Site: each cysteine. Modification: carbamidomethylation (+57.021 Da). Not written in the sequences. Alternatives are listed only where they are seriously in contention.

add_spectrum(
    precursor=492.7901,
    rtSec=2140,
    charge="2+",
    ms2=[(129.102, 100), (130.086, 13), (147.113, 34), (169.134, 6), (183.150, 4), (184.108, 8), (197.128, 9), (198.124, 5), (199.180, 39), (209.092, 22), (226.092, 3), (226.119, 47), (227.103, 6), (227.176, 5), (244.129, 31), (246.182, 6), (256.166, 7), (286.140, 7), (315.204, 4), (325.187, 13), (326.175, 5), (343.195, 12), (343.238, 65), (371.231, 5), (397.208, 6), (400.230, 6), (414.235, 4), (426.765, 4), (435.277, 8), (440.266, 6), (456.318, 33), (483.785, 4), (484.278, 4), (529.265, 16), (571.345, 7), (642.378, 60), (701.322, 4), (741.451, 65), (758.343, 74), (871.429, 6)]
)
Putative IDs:
1) DKVADIPVK - 0.99
Mods: none
Formula: C44H77N11O14
Monoisotopic mass: 983.5651 Da
Mass error: +0.5 ppm
Explained intensity: 75%
Bonds covered: 8 of 8
Protein's organism: Ramazzottius varieornatus
Order not fixed by the main ion series: none
Assignments:
  147.113 y1
  246.182 y2
  343.238 y3
  456.318 y4
  571.345 y5
  642.378 y6
  741.451 y7
  371.231 y7 2+
  435.277 y8 2+
  244.129 b2
  343.195 b3
  414.235 b4
  529.265 b5
  129.102 y1-H2O
  130.086 y1-NH3
  426.765 y8-NH3 2+
  226.119 b2-H2O
  227.103 b2-NH3
  325.187 b3-H2O
  326.175 b3-NH3
  397.208 b4-NH3
  315.204 a3
  483.785 precursor-H2O 2+
  484.278 precursor-NH3 2+
  169.134 int PV-CO
  197.128 int PV
  286.140 int VAD

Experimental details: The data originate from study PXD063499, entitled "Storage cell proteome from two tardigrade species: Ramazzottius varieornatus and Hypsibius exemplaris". The study's record names Ramazzottius varieornatus and Hypsibius exemplaris. The proteins were cleaved with trypsin. Instrument and fragmentation method: Orbitrap Exploris 480, HCD.